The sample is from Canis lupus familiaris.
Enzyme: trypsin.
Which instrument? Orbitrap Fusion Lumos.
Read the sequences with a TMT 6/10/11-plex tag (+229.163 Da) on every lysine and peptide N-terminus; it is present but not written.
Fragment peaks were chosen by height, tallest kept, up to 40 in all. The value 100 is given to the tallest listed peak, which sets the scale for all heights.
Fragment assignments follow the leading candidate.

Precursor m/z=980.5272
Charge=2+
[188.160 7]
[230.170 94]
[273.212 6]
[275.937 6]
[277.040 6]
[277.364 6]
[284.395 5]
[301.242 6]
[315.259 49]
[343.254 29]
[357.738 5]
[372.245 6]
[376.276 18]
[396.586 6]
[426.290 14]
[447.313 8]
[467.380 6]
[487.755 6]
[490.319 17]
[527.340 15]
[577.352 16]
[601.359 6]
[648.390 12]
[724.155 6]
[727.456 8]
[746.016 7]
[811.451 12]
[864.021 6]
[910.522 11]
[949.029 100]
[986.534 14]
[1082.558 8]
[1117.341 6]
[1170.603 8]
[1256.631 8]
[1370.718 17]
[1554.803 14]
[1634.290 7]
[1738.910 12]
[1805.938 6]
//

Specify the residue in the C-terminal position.
The residue is lysine (K).

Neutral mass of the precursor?
1959.040 Da; that is (m/z − 1.00728) times 2.

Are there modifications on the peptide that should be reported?
Yes (oxidation on M2).

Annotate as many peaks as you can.
y1 +K 376.276; y2 +N 490.319; y3 +S 577.352; y4 +A 648.390; y5 +Y 811.451; y6 +V 910.522; y8 +GD 1082.558; y10 +SS 1256.631; b1 +I 343.254; b2-CH4SO 426.290; b3-CH4SO 527.340; b5-CH4SO 727.456; b8-CH4SO 986.534; a1 315.259; tag ion 230.170

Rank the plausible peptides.
#1 IM(ox)TISSGDVYASNK	99%

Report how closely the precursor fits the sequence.
That is an error of +0.5 ppm, since the calculated m/z is 980.5267.

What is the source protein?
Plakophilin-2 (A0A8C0TUS5), residues 790 to 803 (shared; other genes: 1).

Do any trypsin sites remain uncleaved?
Missed sites: 0.